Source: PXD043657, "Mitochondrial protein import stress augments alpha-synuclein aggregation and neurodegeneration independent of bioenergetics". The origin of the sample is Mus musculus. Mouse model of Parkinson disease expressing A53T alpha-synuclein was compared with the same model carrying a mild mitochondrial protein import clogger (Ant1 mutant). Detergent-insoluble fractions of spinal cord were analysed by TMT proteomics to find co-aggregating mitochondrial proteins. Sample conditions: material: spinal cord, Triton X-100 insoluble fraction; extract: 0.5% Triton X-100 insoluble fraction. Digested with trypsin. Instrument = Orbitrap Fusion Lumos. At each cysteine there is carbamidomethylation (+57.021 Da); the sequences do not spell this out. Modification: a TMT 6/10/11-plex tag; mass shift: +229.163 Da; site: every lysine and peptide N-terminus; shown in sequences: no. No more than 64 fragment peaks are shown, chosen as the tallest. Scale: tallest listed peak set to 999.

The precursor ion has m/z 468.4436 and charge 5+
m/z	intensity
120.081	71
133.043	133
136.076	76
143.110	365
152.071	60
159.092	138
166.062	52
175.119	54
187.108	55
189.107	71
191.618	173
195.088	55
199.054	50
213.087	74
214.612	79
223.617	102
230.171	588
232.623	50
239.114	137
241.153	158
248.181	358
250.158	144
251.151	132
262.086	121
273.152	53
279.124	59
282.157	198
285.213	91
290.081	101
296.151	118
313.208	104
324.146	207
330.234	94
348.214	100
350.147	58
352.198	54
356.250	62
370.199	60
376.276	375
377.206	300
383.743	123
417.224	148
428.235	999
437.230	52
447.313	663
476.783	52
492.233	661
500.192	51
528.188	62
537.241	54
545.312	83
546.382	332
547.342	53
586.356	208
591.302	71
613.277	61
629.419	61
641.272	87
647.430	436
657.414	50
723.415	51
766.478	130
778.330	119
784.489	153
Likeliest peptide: M(ox)DVCETHLHWHTVAK - 0.99
Molecular formula: C97[13C]8H162N26[15N]2O28S2 | Calculated monoisotopic mass: 2337.1764 Da | Matched intensity: 55% | Bond coverage: 8 of 14 | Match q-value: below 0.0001 | Species: Mus musculus | Order not shown by the fragments: C4-W10
Explained peaks: 376.276 y1, 447.313 y2, 546.382 y3, 647.430 y4, 784.489 y5, 370.199 y13^5, 377.206 b1, 492.233 b2, 591.302 b3, 629.419 y4-H2O, 766.478 y5-H2O, 383.743 y5-H2O++, 476.783 y6-H2O++, 545.312 y7-H2O++, 428.235 b2-CH4SO, 352.198 THL internal, 437.230 LHW internal, 528.188 CETH internal, 133.043 imm. C(cam), 159.092 imm. W, 230.171 whole tag